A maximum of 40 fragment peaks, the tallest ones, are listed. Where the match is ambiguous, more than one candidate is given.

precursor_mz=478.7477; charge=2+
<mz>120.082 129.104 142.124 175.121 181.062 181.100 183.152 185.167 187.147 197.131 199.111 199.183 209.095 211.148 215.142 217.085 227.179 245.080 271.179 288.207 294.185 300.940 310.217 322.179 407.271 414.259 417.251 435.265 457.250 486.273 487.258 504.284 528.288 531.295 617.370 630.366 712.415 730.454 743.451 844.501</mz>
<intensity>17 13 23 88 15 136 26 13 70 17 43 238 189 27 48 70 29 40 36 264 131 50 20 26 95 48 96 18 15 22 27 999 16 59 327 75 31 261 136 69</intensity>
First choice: DEALAYFK
P(correct): 0.90
Not ruled out: none
Modified residues: none; Formula: C45H65N9O14; Mass error: +16.4 ppm; Share of listed intensity explained: 8%; Source protein: Tagatose 1,6-diphosphate aldolase (lacD, A0AAW9JLI2); Residues: 234-241; Organism: Carnobacterium maltaromaticum; Order taken from the database: D1-E2, A3-L4, F7-K8
Peak identities:
ion	m/z
immonium F	120.082
y(1)-H2O	129.104
a(2)	217.085
b(2)	245.080
y(2)	294.185
y(3)	457.250
y(4)	528.288
y(6)	712.415
Likely co-fragmented peptide: ITLVNELR (2+), giving y(1) 175.121, b(2) 215.142, y(2) 288.207, y(3) 417.251, y(4) 531.295, y(5) 630.366, y(6) 743.451, y(7) 844.501

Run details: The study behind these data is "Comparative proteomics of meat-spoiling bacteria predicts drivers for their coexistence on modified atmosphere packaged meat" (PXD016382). Recorded for this sample: material: bacterial cells; medium: meat simulation medium; time: exponential growth phase. The sample was digested using trypsin. MS/MS on Q Exactive HF-X, fragmentation by HCD.